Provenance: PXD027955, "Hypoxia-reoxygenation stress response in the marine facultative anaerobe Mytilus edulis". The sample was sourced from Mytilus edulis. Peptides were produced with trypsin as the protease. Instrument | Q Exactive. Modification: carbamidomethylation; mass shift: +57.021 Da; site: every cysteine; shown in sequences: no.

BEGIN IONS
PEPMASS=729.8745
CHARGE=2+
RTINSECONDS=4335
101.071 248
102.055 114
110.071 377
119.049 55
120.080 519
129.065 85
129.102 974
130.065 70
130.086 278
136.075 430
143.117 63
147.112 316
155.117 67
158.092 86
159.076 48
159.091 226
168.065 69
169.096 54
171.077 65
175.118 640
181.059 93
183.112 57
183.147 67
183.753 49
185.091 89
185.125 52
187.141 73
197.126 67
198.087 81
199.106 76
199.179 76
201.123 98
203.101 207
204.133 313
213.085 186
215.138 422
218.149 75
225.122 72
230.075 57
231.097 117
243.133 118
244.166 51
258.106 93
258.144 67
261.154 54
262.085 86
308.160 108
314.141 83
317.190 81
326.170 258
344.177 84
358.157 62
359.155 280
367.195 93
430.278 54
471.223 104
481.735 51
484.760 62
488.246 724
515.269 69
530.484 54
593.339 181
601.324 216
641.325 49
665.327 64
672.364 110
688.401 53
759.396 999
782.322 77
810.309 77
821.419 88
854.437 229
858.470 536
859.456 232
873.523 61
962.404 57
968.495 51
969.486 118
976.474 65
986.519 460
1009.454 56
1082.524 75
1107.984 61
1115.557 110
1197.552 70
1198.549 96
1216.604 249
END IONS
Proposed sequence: EITEQVSALPTDR
Match confidence: 0.99
Calculated monoisotopic mass: 1457.7362 Da
Cleavages seen: 9 of 12
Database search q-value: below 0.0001
Protein: RING-type domain-containing protein (MEDL_1766, A0A8S3PR88)
Protein's organism: Mytilus edulis
Precursor neutral mass: 1457.734 Da
Ions assigned:
y(1): 175.118
y(4): 488.246
y(5): 601.324
y(6): 672.364
y(7): 759.396
y(8): 858.470
y(9): 986.519
y(10): 1115.557
y(11): 1216.604
b(2): 243.133
b(3): 344.177
y(1)-17: 158.092
y(4)-17: 471.223
y(9)-18: 968.495
y(9)-17: 969.486
y(9)-18^2+: 484.760
b(2)-18: 225.122
b(3)-18: 326.170
a(1): 102.055
a(2): 215.138
VSA internal: 258.144
TEQ internal: 359.155
imm Q: 101.071